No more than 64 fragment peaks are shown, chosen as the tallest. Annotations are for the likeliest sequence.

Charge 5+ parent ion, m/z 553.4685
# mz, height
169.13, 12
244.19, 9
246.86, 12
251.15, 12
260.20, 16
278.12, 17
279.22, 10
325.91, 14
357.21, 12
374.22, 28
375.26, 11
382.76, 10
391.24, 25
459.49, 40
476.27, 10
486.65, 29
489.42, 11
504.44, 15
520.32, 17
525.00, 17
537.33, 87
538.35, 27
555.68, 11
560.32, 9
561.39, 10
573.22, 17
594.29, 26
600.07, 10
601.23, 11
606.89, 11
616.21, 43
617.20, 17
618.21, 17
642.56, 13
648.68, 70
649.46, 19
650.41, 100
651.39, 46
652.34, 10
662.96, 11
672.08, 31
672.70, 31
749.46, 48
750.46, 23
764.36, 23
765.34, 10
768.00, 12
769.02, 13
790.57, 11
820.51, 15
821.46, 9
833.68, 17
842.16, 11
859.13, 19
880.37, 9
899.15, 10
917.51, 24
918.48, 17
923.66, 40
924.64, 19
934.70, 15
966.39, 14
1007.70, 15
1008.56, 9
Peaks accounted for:
260.20	y2
374.22	y3
537.33	y4
650.41	y5
749.46	y6
820.51	y7
917.51	y8
459.49	y8(2+)
768.00	y13(2+)
833.68	y14(2+)
899.15	y15(2+)
934.70	y16(2+)
520.32	b4
764.36	b6
382.76	b6(2+)
966.39	b8
790.57	b13(2+)
859.13	b14(2+)
923.66	b15(2+)
616.21	b15(3+)
1007.70	b17(2+)
672.08	b17(3+)
357.21	y3-NH3
251.15	a2
648.68	y11(2+) or b16(3+)
538.35	y4 isotope
651.39	y5 isotope
750.46	y6 isotope
765.34	b6 isotope
821.46	y7 isotope
918.48	y8 isotope
Top hit: YDKIEDMAMMTHLHEPAVLYNLK with an M+1 precursor, 40%; alternatively YDKIEDMAMMTHLHEPAVLYN(deam)LK, 15%; alternatively other, 45%
Either deamidation, or the instrument picked a heavier isotope.

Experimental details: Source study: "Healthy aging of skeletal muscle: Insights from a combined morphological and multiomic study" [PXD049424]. Sample species: Homo sapiens. Cryosections lysed in SDS buffer with sonication, reduced (TCEP), alkylated (IAA), S-Trap trypsin digestion; nano-LC C18 120 min gradient, DIA acquisition on Orbitrap with iRT standards; MaxQuant library-based LFQ. Digestion: trypsin. Acquisition details: instrument Orbitrap Fusion Lumos, fragmentation HCD. Fragments were measured at unit resolution, so match them within 0.5 m/z.